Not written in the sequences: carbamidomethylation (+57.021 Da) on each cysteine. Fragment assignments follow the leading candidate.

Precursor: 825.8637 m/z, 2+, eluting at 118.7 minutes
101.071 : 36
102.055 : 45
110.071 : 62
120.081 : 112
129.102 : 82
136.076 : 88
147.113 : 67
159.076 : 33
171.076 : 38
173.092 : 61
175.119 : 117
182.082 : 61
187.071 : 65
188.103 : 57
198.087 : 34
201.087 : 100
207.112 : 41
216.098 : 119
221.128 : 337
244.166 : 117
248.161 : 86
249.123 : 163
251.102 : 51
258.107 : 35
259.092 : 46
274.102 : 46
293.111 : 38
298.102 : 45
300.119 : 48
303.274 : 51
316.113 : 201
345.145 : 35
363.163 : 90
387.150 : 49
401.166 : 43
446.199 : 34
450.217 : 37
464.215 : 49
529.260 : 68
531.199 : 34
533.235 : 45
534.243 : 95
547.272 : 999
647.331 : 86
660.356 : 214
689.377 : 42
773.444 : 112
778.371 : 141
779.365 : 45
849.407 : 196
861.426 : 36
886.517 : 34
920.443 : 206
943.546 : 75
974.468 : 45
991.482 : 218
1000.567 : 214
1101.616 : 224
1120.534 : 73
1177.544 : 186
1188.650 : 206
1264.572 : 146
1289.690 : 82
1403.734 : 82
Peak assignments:
immonium E 102.06
a2 173.09
y1 175.12
internal ASG-H2O 198.09
b2 201.09
internal ASG 216.10
internal GEA 258.11
internal DAS 274.10
b3-H2O 298.10
b3 316.11
b4 387.15
b6 531.20
y4 534.24
y5 647.33
y6 778.37
y7 849.41
y8 920.44
y9 991.48
y10 1120.53
y11 1177.54
y12 1264.57
ID: AEDASGEAAAMLNNMR - 0.99
Modifications: none; Calculated monoisotopic mass: 1649.7138 Da; Precursor mass error: -0.5 ppm; Share of listed intensity explained: 33%; Protein: Solute carrier family 12 member 5 (SLC12A5, Q9H2X9); Location: 239-254; Species: Homo sapiens; Order taken from the database: A1-E2, N13-M15
Further peaks fit a co-eluting peptide: TFNTSTGGLLLPSDTK (2+), giving y1 147.11, y2 248.16, b2 249.12, b3 363.16, y4 450.22, b4 464.22, y5 547.27, y6 660.36, y7 773.44, y9 943.55, y10 1000.57, y11 1101.62, y12 1188.65, y13 1289.69, y14 1403.73

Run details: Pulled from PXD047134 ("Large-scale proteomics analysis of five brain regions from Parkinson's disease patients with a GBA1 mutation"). Organism(s): Homo sapiens. The sample: material: brain tissue; clinical group: idiopathic Parkinson's disease. Peptides were produced with trypsin as the protease. The fragmentation method was HCD, and the measurements were made on Q Exactive HF.